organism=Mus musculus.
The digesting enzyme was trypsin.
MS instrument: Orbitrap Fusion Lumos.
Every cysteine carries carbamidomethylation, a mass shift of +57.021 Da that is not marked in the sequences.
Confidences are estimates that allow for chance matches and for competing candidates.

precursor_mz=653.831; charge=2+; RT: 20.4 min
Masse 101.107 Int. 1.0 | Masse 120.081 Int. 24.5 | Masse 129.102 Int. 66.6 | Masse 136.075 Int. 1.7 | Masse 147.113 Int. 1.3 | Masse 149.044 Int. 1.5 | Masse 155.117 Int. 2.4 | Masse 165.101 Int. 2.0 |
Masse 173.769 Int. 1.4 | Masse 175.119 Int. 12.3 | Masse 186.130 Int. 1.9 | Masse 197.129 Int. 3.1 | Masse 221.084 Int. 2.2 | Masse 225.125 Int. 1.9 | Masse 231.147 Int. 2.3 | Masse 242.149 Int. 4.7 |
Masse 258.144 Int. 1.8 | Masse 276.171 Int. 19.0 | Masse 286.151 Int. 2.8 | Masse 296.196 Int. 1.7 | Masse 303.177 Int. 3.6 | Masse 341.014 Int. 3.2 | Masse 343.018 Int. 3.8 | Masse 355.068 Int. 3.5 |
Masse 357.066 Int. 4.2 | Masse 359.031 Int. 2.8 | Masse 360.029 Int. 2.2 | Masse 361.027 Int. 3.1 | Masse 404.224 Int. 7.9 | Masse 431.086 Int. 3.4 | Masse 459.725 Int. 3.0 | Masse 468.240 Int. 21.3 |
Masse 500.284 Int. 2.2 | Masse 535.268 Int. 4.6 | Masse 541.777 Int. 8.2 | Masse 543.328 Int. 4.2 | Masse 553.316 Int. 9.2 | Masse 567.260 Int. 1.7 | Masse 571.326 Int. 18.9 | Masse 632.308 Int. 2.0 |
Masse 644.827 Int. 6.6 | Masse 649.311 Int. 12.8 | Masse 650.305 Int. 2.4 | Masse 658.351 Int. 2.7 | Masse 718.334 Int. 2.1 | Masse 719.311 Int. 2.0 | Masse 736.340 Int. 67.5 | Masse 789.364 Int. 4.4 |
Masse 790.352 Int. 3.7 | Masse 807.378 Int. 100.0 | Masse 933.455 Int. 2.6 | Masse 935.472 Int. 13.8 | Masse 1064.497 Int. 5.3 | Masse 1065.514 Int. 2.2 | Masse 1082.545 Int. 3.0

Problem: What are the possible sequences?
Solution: [Gln->pyro-Glu]-QLFKASNMTQR
P(correct): 0.99

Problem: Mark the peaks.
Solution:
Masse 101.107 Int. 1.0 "immonium K" | Masse 120.081 Int. 24.5 "immonium F" | Masse 129.102 Int. 66.6 "unassigned" | Masse 136.075 Int. 1.7 "unassigned" | Masse 147.113 Int. 1.3 "unassigned" | Masse 149.044 Int. 1.5 "unassigned" | Masse 155.117 Int. 2.4 "unassigned" | Masse 165.101 Int. 2.0 "unassigned" |
Masse 173.769 Int. 1.4 "unassigned" | Masse 175.119 Int. 12.3 "y1" | Masse 186.130 Int. 1.9 "unassigned" | Masse 197.129 Int. 3.1 "a2" | Masse 221.084 Int. 2.2 "unassigned" | Masse 225.125 Int. 1.9 "b2" | Masse 231.147 Int. 2.3 "unassigned" | Masse 242.149 Int. 4.7 "unassigned" |
Masse 258.144 Int. 1.8 "unassigned" | Masse 276.171 Int. 19.0 "internal FK" | Masse 286.151 Int. 2.8 "y2-NH3" | Masse 296.196 Int. 1.7 "unassigned" | Masse 303.177 Int. 3.6 "y2" | Masse 341.014 Int. 3.2 "unassigned" | Masse 343.018 Int. 3.8 "unassigned" | Masse 355.068 Int. 3.5 "unassigned" |
Masse 357.066 Int. 4.2 "unassigned" | Masse 359.031 Int. 2.8 "unassigned" | Masse 360.029 Int. 2.2 "unassigned" | Masse 361.027 Int. 3.1 "unassigned" | Masse 404.224 Int. 7.9 "y3" | Masse 431.086 Int. 3.4 "unassigned" | Masse 459.725 Int. 3.0 "y8-NH3(2+)" | Masse 468.240 Int. 21.3 "y8(2+)" |
Masse 500.284 Int. 2.2 "b4" | Masse 535.268 Int. 4.6 "y4" | Masse 541.777 Int. 8.2 "y9(2+)" | Masse 543.328 Int. 4.2 "a5" | Masse 553.316 Int. 9.2 "b5-H2O" | Masse 567.260 Int. 1.7 "unassigned" | Masse 571.326 Int. 18.9 "b5" | Masse 632.308 Int. 2.0 "unassigned" |
Masse 644.827 Int. 6.6 "precursor-H2O(2+)" | Masse 649.311 Int. 12.8 "y5" | Masse 650.305 Int. 2.4 "unassigned" | Masse 658.351 Int. 2.7 "b6" | Masse 718.334 Int. 2.1 "y6-H2O" | Masse 719.311 Int. 2.0 "y6-NH3" | Masse 736.340 Int. 67.5 "y6" | Masse 789.364 Int. 4.4 "y7-H2O" |
Masse 790.352 Int. 3.7 "y7-NH3" | Masse 807.378 Int. 100.0 "y7" | Masse 933.455 Int. 2.6 "unassigned" | Masse 935.472 Int. 13.8 "y8" | Masse 1064.497 Int. 5.3 "unassigned" | Masse 1065.514 Int. 2.2 "y9-NH3" | Masse 1082.545 Int. 3.0 "y9"

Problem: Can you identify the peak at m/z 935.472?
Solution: It is y8 at m/z 935.472: the last 8 residues (KASNMTQR), charge 1+.

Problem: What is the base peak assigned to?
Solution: m/z 807.378 is due to y7, that is, the last 7 residues (ASNMTQR), charge 1+.

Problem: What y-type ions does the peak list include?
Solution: y1, y2, y3, y4, y5, y6, y7, y8 and y9.